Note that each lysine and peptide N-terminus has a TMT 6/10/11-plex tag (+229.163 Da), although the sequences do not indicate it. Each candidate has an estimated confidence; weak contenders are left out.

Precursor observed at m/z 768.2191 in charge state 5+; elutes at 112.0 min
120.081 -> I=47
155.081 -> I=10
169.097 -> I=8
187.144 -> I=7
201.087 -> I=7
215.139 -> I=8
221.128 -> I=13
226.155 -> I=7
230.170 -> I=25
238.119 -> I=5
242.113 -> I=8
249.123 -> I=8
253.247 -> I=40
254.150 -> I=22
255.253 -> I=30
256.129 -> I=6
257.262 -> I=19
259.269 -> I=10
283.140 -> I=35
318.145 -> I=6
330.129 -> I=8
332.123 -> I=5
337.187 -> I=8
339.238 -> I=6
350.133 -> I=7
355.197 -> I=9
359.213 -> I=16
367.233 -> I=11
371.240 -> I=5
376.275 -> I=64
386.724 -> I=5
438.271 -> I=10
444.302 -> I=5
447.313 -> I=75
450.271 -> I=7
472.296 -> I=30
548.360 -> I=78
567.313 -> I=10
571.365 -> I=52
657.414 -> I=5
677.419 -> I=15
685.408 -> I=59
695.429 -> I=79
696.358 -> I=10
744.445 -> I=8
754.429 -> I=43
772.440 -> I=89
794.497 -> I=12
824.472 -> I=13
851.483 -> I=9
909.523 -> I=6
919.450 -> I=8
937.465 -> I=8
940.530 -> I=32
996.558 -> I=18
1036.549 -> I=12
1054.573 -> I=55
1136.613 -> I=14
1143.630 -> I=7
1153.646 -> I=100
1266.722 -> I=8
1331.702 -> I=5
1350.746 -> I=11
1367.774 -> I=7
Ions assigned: [(376.275, "y1 +K"), (447.313, "y2 +A"), (548.360, "y3 +T"), (695.429, "y4 +F"), (794.497, "y5 +V"), (909.523, "y6 +D"), (996.558, "y7 +S"), (1143.630, "y8 +F"), (1331.702, "y10 +ST"), (359.213, "b1 +E"), (472.296, "b2 +L"), (571.365, "b3 +V"), (685.408, "b4 +N"), (772.440, "b5 +S"), (940.530, "b7 +PA"), (1054.573, "b8 +N"), (1153.646, "b9 +V"), (1266.722, "b10 +L"), (1367.774, "b11 +T"), (677.419, "y4-H2O"), (754.429, "b5-H2O"), (851.483, "b6-H2O"), (1136.613, "b9-NH3"), (1350.746, "b11-NH3"), (444.302, "a2"), (657.414, "a4"), (744.445, "a5"), (155.081, "int PG"), (169.097, "int PA"), (187.144, "int LT-CO"), (201.087, "int AE"), (215.139, "int LT"), (221.128, "int TF-CO"), (238.119, "int SPA-H2O"), (249.123, "int TF"), (254.150, "int PGV"), (256.129, "int SPA"), (283.140, "int PAN"), (330.129, "int AEE"), (332.123, "int FSD-H2O"), (350.133, "int FSD"), (355.197, "int TPGV"), (367.233, "int PGVL"), (438.271, "int PGVLA"), (567.313, "int PGVLAE"), (120.081, "imm F"), (230.170, "cleaved tag")]
Best hit: ELVNSPANVLTPGVLAEEASTIASTFSDVFTAK - almost certain, 99%
PTMs: only the fixed ones; Molecular formula: C166[13C]8H280N38[15N]2O56; Precursor error: +2.3 ppm; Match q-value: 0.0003

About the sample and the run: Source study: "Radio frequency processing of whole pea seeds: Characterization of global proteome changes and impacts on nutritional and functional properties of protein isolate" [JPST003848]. Organism of origin: Lathyrus oleraceus subsp. oleraceus. Experimental condition: material: seed protein isolate. Digestion enzyme: trypsin. Spectrometer: Q Exactive.